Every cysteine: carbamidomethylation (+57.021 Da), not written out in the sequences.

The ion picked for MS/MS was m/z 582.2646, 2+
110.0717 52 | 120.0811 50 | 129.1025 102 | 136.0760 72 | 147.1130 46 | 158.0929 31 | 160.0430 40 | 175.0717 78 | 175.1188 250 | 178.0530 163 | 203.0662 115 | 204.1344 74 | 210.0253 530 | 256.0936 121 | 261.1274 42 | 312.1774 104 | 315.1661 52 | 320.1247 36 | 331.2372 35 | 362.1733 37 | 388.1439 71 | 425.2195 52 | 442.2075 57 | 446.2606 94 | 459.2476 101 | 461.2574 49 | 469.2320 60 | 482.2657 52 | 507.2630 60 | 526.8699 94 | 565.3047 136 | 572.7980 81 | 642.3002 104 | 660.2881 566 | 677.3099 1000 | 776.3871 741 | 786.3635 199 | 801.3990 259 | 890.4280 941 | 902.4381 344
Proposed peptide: DSANVW[+31.9898]FHR [0.90]
Modified residues: dioxidation on W6
Calculated mass: 1162.5156 Da
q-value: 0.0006
Marked peaks:
mz,ion
110.0717,Imm-H
120.0811,Imm-F
158.0929,y1-NH3
175.0717,a2
175.1188,y1
203.0662,b2
256.0936,b3-H2O
312.1774,y2
388.1439,b4
459.2476,y3
660.2881,y4-NH3
677.3099,y4
776.3871,y5
890.4280,y6

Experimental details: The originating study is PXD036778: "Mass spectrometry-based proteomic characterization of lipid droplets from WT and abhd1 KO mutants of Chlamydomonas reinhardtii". The material is from Chlamydomonas reinhardtii. Sample conditions: material: isolated lipid droplets; treatment: nitrogen starvation; genotype: abhd1-2 knockout. Enzyme used for proteolysis: trypsin. The experiment used Q Exactive HF as its mass spectrometer.